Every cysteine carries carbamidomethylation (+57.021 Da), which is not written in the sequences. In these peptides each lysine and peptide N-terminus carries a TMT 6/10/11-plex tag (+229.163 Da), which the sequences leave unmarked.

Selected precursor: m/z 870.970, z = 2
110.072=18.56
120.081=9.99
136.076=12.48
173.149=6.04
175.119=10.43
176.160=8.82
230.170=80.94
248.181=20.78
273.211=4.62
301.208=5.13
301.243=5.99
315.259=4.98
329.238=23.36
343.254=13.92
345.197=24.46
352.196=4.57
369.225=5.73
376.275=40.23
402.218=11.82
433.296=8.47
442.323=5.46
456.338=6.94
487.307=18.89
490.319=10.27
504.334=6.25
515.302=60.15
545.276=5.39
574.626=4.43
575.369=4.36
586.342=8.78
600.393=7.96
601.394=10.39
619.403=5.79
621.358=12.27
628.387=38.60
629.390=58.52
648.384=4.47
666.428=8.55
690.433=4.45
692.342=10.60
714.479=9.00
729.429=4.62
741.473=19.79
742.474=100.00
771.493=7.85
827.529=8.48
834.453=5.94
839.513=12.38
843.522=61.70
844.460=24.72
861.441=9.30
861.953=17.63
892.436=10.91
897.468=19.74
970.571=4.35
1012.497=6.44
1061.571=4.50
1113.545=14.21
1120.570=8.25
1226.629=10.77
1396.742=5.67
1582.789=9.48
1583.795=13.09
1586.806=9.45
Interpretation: DGIITDFEMNK
Chance of being right: 99%
Modified residues: only the fixed ones
Monoisotopic mass: 1739.9170 Da
Intensity explained: 42%
Backbone bonds with an ion: 9 of 10
Protein match: CoA protein activase (DQK91_20115, A0A6P1ZAP5)
Position in protein: 442-452
Observed mass: 1739.925 Da
Assignments:
mz,ion
120.081,imm(F)
230.170,cleaved tag
345.197,b1
376.275,y1
402.218,b2
487.307,a3
490.319,y2
515.302,b3
600.393,a4
621.358,y3
628.387,b4
729.429,b5
844.460,b6
861.953,p-H2O++
897.468,y5
1012.497,y6
1113.545,y7
1120.570,b8
1226.629,y8
1396.742,y10

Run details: The sample was prepared from Oceanidesulfovibrio marinus. The sample: run type: fraction series; strain: CS1; material: cells. Protease for the digest: trypsin. Recorded with HCD fragmentation (instrument: Q Exactive Plus).